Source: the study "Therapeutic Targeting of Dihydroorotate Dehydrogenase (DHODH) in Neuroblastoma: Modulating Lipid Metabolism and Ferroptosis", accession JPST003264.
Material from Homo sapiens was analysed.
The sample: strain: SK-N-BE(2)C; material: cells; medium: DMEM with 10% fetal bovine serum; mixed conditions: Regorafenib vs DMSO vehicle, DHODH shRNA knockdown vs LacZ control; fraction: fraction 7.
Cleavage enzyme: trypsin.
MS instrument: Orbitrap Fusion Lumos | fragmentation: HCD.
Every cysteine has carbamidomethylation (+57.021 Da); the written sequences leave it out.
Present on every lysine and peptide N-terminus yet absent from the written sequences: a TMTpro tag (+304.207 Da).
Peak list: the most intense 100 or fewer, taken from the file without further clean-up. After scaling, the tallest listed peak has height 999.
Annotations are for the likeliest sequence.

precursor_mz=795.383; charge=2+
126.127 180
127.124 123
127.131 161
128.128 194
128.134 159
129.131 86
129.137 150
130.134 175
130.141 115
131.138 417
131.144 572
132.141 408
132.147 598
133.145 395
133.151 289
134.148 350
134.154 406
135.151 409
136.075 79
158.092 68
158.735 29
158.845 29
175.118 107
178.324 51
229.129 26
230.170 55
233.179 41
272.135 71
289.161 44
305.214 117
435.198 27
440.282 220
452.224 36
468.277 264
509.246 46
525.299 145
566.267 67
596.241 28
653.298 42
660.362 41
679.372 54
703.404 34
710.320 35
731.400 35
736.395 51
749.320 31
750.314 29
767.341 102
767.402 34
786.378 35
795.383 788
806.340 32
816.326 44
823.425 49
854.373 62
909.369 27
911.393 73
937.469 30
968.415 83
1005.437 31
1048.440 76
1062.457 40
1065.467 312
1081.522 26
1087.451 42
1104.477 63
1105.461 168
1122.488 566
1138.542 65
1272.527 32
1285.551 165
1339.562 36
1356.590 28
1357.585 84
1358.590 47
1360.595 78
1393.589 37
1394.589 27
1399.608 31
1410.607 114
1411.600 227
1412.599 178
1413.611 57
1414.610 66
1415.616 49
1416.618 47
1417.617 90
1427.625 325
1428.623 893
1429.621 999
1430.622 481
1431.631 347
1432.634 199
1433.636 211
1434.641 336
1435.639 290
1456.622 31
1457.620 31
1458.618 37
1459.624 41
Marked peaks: 175.118 (y1 +R), 289.161 (y3 +GG), 452.224 (y4 +Y), 509.246 (y5 +G), 566.267 (y6 +G), 653.298 (y7 +S), 710.320 (y8 +G), 767.341 (y9 +G), 854.373 (y10 +S), 911.393 (y11 +G), 968.415 (y12 +G), 1065.467 (y13 +P), 1122.488 (y14 +G), 468.277 (b1 +Y), 525.299 (b2 +G), 679.372 (b4 +PG), 736.395 (b5 +G), 823.425 (b6 +S), 937.469 (b8 +GG), 1081.522 (b10 +SG), 1138.542 (b11 +G), 158.092 (y1-17), 272.135 (y3-17), 435.198 (y4-17), 750.314 (y9-17), 1048.440 (y13-17), 1104.477 (y14-18), 1105.461 (y14-17), 440.282 (a1), 786.378 (precursor-18^2+), 795.383 (precursor^2+), 136.075 (Y immonium), 305.214 (tag ion), 126.127 (reporter), 127.124 (reporter), 127.131 (reporter), 128.128 (reporter), 128.134 (reporter), 129.131 (reporter), 129.137 (reporter), 130.134 (reporter), 130.141 (reporter), 131.138 (reporter), 131.144 (reporter), 132.141 (reporter), 132.147 (reporter), 133.145 (reporter), 133.151 (reporter), 134.148 (reporter), 134.154 (reporter), 135.151 (reporter)
Putative peptide: YGPGGSGGSGGYGGR (confidence 99%)
Cleavages seen: 13 of 14; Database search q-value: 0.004; Protein match: Heterogeneous nuclear ribonucleoproteins A2/B1 (HNRNPA2B1, P22626); Location: 336-350; Protein's organism: Homo sapiens; Precursor neutral mass: 1588.751 Da; Termini: one end was not made by the enzyme; Order not fixed by the main ion series: none